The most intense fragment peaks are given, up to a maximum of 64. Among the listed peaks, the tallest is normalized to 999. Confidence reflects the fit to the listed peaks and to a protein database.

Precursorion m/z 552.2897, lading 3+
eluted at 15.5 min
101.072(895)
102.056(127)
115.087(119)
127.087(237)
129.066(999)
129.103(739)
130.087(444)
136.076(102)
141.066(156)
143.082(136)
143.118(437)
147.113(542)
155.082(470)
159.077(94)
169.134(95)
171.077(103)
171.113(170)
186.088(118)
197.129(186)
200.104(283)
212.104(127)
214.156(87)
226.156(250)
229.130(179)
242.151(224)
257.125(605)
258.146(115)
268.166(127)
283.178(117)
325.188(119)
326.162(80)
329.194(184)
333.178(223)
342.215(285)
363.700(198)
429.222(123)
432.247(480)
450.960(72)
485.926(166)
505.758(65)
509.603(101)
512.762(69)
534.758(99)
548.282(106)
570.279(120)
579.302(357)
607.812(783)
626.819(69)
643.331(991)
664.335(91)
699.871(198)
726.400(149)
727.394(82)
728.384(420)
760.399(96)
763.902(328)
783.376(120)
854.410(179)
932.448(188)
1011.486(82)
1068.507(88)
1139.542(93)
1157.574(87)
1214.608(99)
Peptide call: GAAGIAGPKGDRGDVGEK
Confidence: firm, 99%
Elemental formula: C68H115N23O25
Calculated monoisotopic mass: 1653.8434 Da
Error: +2.3 ppm
Cleavages seen: 11 of 17
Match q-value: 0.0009
Species: Homo sapiens
Observed mass: 1653.847 Da
Marked peaks:
101.072,a2
102.056,immonium E
115.087,internal AA-CO
127.087,internal GP-CO
129.066,b2
129.103,y1-H2O
130.087,y1-NH3
143.082,internal AA
143.118,internal GI-CO
147.113,y1
155.082,internal GP
171.113,internal GI
200.104,b3
226.156,internal PK
229.130,a4
242.151,internal AGI
257.125,b4
258.146,y2-H2O
283.178,internal GPK
333.178,y3
432.247,y4
485.926,y15^3
509.603,y16^3
579.302,y11^2
607.812,y12^2
643.331,y13^2
699.871,y14^2
728.384,y15^2
760.399,y7
763.902,y16^2
932.448,y9
1214.608,y12

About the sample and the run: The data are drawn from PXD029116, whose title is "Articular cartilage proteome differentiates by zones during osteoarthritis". The sample under study is from Homo sapiens. Recorded for this sample: material: articular cartilage; extract: deep zone. Cleavage enzyme: trypsin. What were the spectra measured on? Q Exactive.